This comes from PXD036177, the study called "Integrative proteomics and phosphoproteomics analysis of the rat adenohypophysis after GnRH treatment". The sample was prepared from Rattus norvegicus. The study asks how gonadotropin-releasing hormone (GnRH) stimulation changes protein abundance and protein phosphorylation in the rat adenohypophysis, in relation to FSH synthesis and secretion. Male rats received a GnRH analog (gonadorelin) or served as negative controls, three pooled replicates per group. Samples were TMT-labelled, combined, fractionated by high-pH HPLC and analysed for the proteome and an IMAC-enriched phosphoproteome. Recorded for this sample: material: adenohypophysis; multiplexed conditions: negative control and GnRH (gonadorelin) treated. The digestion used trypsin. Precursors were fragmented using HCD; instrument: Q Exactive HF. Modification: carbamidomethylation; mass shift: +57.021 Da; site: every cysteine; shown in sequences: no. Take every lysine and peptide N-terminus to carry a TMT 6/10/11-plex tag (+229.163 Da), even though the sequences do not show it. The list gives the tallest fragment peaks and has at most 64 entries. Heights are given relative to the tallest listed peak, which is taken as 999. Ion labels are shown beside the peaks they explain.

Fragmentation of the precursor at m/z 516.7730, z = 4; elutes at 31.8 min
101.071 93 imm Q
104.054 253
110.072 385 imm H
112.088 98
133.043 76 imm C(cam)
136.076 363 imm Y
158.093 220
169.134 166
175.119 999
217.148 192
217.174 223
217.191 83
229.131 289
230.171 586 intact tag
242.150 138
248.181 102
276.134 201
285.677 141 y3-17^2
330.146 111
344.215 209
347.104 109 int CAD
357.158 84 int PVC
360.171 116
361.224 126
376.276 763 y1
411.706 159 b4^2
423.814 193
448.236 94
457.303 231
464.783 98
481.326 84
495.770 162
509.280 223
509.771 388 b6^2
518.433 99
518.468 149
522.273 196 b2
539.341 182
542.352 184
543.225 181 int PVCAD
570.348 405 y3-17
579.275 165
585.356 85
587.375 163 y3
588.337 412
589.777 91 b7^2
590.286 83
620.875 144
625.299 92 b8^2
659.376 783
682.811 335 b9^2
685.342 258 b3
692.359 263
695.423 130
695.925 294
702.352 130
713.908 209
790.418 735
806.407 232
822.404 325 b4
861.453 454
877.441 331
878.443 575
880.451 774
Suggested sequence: YEYHPVCADLQT(-h2o)K
ID confidence: fairly high, 90%
Lower-ranked matches: none
Theoretical neutral mass: 2063.0552 Da; Precursor mass error: +3.7 ppm; Matched intensity: 32%; Bond coverage: 9 of 12; Protein match: Coiled-coil-helix-coiled-coil-helix domain containing 3 (Chchd3, A0A8I6AD55); Protein positions: 182-194; Taxon: Rattus norvegicus; Precursor neutral mass: 2063.063 Da; Residues the ladder does not order: Y1-E2, P5-V6, Q11-T12